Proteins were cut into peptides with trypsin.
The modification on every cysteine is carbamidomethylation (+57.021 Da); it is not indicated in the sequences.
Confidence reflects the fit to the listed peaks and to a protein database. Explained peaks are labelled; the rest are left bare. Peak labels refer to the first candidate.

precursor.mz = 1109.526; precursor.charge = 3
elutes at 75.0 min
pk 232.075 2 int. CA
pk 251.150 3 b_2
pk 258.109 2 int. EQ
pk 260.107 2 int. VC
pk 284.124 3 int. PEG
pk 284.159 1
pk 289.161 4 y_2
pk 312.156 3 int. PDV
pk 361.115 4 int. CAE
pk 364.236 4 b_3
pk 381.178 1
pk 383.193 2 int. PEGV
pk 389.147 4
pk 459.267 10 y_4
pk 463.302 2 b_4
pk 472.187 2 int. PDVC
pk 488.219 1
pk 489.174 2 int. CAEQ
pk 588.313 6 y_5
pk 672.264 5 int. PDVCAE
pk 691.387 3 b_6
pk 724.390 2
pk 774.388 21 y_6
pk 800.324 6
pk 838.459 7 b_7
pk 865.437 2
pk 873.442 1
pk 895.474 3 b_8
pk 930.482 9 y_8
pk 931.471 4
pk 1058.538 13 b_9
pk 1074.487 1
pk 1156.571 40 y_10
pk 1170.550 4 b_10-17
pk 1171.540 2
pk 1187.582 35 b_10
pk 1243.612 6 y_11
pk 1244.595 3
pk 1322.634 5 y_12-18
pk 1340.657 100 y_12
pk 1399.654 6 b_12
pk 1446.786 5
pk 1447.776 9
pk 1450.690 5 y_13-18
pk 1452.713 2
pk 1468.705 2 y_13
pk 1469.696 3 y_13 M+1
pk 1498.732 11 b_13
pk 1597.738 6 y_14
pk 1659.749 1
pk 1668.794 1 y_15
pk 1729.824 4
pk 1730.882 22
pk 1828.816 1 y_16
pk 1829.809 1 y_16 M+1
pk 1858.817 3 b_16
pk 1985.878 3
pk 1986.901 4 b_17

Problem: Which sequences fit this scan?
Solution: LHLVNNFGYEPDVCAEQPSPEGVWEGINR - very high

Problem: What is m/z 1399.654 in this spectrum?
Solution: m/z 1399.654 is labelled b_12, which refers to the first 12 residues (LHLVNNFGYEPD), charge 1+.

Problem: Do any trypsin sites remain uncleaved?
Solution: No missed sites.

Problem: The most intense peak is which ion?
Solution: Ion y_12 is the peak at m/z 1340.657: the last 12 residues (PSPEGVWEGINR), charge 1+.

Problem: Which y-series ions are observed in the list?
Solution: y2, y4, y5, y6, y8, y10, y11, y12, y13, y14, y15 and y16.